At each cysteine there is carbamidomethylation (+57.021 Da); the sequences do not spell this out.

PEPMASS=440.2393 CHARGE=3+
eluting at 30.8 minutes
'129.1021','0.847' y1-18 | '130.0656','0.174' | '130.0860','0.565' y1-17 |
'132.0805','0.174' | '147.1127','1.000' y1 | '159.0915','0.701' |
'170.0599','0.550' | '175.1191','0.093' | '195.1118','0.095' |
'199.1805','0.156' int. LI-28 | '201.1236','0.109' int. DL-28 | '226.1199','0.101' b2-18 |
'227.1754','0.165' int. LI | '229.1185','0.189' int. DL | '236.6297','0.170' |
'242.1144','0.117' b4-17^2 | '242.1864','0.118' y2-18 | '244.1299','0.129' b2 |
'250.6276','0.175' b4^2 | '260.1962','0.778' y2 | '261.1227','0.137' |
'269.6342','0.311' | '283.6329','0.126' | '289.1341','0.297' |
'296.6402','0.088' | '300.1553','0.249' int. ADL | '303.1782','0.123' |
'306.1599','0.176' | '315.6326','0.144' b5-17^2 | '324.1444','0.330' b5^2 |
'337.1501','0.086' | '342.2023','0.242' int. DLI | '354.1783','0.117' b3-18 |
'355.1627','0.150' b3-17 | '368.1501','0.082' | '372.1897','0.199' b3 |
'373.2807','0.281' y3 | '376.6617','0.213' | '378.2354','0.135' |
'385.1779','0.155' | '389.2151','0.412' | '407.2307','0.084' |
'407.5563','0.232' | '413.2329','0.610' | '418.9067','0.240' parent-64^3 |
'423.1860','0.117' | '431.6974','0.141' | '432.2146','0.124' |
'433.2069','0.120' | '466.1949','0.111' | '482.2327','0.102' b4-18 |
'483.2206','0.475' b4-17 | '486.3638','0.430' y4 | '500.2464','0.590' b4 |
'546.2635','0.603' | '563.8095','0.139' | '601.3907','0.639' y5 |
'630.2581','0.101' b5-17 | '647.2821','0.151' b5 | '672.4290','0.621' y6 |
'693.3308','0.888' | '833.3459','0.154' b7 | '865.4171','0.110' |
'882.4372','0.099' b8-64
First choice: KDQQM[Oxidation]ADLILK
Assignment confidence: 99%
Molecular formula: C56H99N15O19S
Calculated monoisotopic mass: 1317.6962 Da
Backbone bonds with an ion: 9 of 10
Neutral mass: 1317.696 Da
Order not shown by the fragments: K1-D2

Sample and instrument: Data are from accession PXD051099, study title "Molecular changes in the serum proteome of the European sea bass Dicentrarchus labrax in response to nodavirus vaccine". Taxonomy: Dicentrarchus labrax. The sample: material: blood serum. Digestion enzyme: trypsin. Mass spectrometer: Orbitrap Exploris 480.